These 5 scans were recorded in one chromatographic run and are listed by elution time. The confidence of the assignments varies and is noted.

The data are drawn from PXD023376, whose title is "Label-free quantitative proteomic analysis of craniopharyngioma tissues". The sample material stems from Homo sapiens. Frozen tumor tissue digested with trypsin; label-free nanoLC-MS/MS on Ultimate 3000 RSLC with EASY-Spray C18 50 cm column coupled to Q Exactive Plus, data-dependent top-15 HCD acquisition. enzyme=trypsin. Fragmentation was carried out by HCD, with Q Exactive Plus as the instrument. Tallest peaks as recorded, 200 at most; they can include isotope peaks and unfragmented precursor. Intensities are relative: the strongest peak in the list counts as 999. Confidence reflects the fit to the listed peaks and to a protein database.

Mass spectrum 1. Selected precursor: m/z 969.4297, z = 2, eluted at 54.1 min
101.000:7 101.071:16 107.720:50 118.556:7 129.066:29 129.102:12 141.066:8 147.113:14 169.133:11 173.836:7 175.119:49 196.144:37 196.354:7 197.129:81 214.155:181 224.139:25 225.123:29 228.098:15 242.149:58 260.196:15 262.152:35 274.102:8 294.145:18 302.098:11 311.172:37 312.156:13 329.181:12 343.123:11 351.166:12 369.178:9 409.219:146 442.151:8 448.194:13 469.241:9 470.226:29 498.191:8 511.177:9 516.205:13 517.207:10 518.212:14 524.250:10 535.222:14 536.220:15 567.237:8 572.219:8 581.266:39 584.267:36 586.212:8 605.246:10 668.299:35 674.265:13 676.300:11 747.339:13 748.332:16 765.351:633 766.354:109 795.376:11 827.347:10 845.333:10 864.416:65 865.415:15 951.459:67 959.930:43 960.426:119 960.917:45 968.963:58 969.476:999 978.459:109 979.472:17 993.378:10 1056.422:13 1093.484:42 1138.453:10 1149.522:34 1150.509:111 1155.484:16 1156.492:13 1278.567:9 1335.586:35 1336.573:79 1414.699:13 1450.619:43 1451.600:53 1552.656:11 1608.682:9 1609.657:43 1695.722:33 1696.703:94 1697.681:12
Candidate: QISGTDGEGN[Deamidated]NVPSGDFSR 95%
Theoretical neutral mass: 1936.8399 Da; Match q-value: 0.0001; Source protein: Laminin subunit alpha-3 (LAMA3, Q16787); Position in protein: 1950-1968; Species: Homo sapiens; Neutral mass: 1936.845 Da; Residues the ladder does not order: Q1-I2, G7-E8
Ions assigned:
175.119	y(1)
262.152	y(2)
409.219	y(3)
524.250	y(4)
581.266	y(5)
668.299	y(6)
765.351	y(7)
864.416	y(8)
978.459	y(9)
1093.484	y(10)
1150.509	y(11)
1336.573	y(13)
1451.600	y(14)
1552.656	y(15)
1609.657	y(16)
1696.703	y(17)
242.149	b(2)
329.181	b(3)
747.339	y(7)-H2O
748.332	y(7)-NH3
224.139	b(2)-H2O
225.123	b(2)-NH3
311.172	b(3)-H2O
312.156	b(3)-NH3
369.178	b(4)-NH3
469.241	b(5)-H2O
470.226	b(5)-NH3
584.267	b(6)-H2O
827.347	b(9)-H2O
1056.422	b(11)-H2O
1155.484	b(12)-H2O
101.071	a(1)
214.155	a(2)
960.426	p-H2O++
960.917	p-NH3++
169.133	internal VP-CO
197.129	internal VP
274.102	internal GTD
302.098	internal DGE
766.354	y(7) iso1
865.415	y(8) iso1
1156.492	b(12)-H2O iso1

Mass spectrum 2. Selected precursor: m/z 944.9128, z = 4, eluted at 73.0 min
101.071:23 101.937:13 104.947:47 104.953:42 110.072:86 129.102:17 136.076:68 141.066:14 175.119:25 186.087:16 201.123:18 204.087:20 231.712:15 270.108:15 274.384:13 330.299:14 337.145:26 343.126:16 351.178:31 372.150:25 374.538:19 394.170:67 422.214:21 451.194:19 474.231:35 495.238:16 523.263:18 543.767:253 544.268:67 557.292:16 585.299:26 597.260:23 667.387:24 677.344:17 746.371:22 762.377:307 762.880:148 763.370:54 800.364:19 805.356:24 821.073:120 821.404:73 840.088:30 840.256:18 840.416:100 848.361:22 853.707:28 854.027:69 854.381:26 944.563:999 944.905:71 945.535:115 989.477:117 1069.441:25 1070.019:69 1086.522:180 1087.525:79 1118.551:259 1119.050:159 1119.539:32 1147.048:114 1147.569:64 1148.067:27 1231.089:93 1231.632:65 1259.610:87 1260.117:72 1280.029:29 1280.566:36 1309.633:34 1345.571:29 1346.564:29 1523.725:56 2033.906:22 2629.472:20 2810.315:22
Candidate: VNHATPSAAYAHSADRDWYSDNEMPPEALSQGC[Carbamidomethyl]K picked at isotope +1 50%; else VNHATPSAAYAHSADRDWYSDN[Deamidated]EMPPEALSQGC[Carbamidomethyl]K 10%
The 1 Da shift has two readings: isotope or deamidation.
Neutral mass: 3775.622 Da (M+1 peak)
Ions assigned for the leading candidate:
763.370	y(7)
989.477	y(9)
495.238	y(9)++
1086.522	y(10)
543.767	y(10)++
351.178	b(3)
422.214	b(4)
523.263	b(5)
1280.029	b(23)++
853.707	b(23)+++
1345.571	b(24)++
129.102	y(1)-H2O
101.071	Imm-Q
110.072	Imm-H
136.076	Imm-Y
544.268	y(10)++ iso1
1087.525	y(10) iso1

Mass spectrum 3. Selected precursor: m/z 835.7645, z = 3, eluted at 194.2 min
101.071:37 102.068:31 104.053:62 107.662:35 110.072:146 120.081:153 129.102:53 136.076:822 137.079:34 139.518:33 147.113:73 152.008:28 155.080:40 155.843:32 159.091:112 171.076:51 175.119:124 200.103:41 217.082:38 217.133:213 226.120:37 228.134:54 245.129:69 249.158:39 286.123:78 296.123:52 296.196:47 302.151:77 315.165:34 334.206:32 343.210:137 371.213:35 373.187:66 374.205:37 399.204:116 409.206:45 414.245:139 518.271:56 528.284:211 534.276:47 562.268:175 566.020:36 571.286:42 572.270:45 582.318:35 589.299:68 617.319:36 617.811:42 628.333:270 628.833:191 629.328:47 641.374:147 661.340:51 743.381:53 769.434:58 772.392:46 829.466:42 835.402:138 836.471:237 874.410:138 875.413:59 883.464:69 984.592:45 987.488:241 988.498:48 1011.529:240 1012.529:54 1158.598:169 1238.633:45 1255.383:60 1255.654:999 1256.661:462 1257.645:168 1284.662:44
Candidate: QSPLYPGMLYVPFGANQLNAPAR picked at isotope +1 99%
Theoretical neutral mass: 2503.2682 Da; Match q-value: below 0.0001; Source protein: Ameloblastin (AMBN, Q9NP70); Position in protein: 234-256; Species: Homo sapiens; Neutral mass: 2504.272 Da (M+1 peak); Residues the ladder does not order: Q1-Y5, P6-G7, Y10-V11, G14-A15, P21-A22
Ions assigned:
175.119	y(1)
343.210	y(3)
414.245	y(4)
528.284	y(5)
641.374	y(6)
769.434	y(7)
883.464	y(8)
1011.529	y(10)
1158.598	y(11)
1255.654	y(12)
628.333	y(12)++
589.299	b(5)
743.381	b(7)
874.410	b(8)
987.488	b(9)
1238.633	y(12)-NH3
296.123	b(3)-NH3
409.206	b(4)-NH3
571.286	b(5)-H2O
572.270	b(5)-NH3
101.071	a(1)
155.080	internal PG
228.134	internal LN
245.129	internal ML
286.123	internal PGM
302.151	internal GML
373.187	internal PFGA
374.205	internal PLY
399.204	internal PGML
562.268	internal PGMLY
661.340	internal PGMLYV
104.053	Imm-M
120.081	Imm-F
136.076	Imm-Y
137.079	Imm-Y iso1
628.833	y(12)++ iso1
875.413	b(8) iso1
988.498	b(9) iso1
1012.529	y(10) iso1
1256.661	y(12) iso1

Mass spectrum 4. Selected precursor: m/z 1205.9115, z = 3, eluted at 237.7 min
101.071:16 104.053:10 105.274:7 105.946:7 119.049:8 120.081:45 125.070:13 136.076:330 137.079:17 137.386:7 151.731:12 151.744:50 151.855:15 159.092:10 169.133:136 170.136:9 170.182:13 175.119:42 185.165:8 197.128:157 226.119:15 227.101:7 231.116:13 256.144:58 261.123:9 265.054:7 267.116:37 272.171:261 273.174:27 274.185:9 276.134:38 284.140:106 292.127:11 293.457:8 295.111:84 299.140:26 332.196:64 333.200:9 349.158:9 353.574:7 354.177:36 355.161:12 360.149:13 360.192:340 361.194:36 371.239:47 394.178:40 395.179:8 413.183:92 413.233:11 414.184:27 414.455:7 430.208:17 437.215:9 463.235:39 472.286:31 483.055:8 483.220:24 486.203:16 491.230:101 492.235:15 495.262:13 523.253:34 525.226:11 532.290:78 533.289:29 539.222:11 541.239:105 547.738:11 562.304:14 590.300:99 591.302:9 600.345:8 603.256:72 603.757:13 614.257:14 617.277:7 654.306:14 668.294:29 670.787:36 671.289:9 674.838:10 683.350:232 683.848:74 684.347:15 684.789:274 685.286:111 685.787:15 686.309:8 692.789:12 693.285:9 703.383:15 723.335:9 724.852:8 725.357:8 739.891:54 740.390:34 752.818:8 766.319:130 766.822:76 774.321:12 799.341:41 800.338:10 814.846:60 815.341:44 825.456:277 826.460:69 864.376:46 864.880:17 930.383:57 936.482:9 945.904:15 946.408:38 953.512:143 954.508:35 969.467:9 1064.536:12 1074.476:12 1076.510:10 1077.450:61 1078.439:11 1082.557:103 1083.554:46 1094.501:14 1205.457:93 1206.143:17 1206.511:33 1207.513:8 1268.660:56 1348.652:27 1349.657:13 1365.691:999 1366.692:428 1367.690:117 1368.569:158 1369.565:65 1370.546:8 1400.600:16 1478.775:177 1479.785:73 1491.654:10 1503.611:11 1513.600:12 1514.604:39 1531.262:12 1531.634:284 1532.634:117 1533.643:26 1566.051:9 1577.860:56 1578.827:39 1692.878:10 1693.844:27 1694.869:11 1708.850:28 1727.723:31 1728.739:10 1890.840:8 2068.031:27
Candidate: MPQEQGQMFQYYPVYM[Oxidation]VLPWEQPQQTVPR picked at isotope +1 85%
Theoretical neutral mass: 3613.6833 Da; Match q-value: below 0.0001; Source protein: Odontogenic ameloblast-associated protein (ODAM, A1E959); Position in protein: 135-163; Species: Homo sapiens; Neutral mass: 3614.713 Da (M+1 peak); Residues the ladder does not order: M1-E4, G6-Q7, Q10-Y11, P13-V17, P19-W20, P23-Q24
Ions assigned:
175.119	y(1)
272.171	y(2)
371.239	y(3)
472.286	y(4)
600.345	y(5)
825.456	y(7)
413.233	y(7)++
953.512	y(8)
1082.557	y(9)
1365.691	y(11)
683.350	y(11)++
1478.775	y(12)
739.891	y(12)++
486.203	b(4)
614.257	b(5)
799.341	b(7)
930.383	b(8)
1077.450	b(9)
1368.569	b(11)
1531.634	b(12)
936.482	y(8)-NH3
1348.652	y(11)-NH3
674.838	y(11)-NH3++
1514.604	b(12)-NH3
169.133	internal PV-CO
197.128	internal PV
226.119	internal PQ
256.144	internal PW-CO
261.123	internal YP
276.134	internal FQ
284.140	internal PW
292.127	internal QY
354.177	internal QPQ
355.161	internal PQE
360.192	internal YPV
413.183	internal PWE
483.220	internal PQEQ
523.253	internal YYPV
541.239	internal PWEQ
101.071	Imm-Q
104.053	Imm-M
120.081	Imm-F
136.076	Imm-Y
159.092	Imm-W
137.079	Imm-Y iso1
170.136	internal PV-CO iso1
273.174	y(2) iso1
361.194	internal YPV iso1
414.184	internal PWE iso1
683.848	y(11)++ iso1
684.347	y(11)++ iso2
740.390	y(12)++ iso1
800.338	b(7) iso1
826.460	y(7) iso1
954.508	y(8) iso1
1083.554	y(9) iso1
1349.657	y(11)-NH3 iso1
1366.692	y(11) iso1
1367.690	y(11) iso2
1369.565	b(11) iso1
1479.785	y(12) iso1
1532.634	b(12) iso1
1533.643	b(12) iso2

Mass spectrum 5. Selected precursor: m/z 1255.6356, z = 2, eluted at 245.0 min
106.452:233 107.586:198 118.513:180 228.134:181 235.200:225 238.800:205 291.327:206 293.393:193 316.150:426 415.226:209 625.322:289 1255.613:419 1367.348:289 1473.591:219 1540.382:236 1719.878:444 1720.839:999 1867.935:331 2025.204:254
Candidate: TDVVNLFPATFLTTEMIAENPGK picked at isotope +2 25%; else TDVVN[Deamidated]LFPATFLTTEMIAENPGK picked at isotope +1 20%; else TDVVNLFPATFLTTEMIAEN[Deamidated]PGK picked at isotope +1 10%
The 1 Da shift has two readings: isotope or deamidation.
Neutral mass: 2509.257 Da (M+2 peak)
Ions assigned for the leading candidate:
1719.878	y(16)
316.150	b(3)
415.226	b(4)
625.322	b(6)-NH3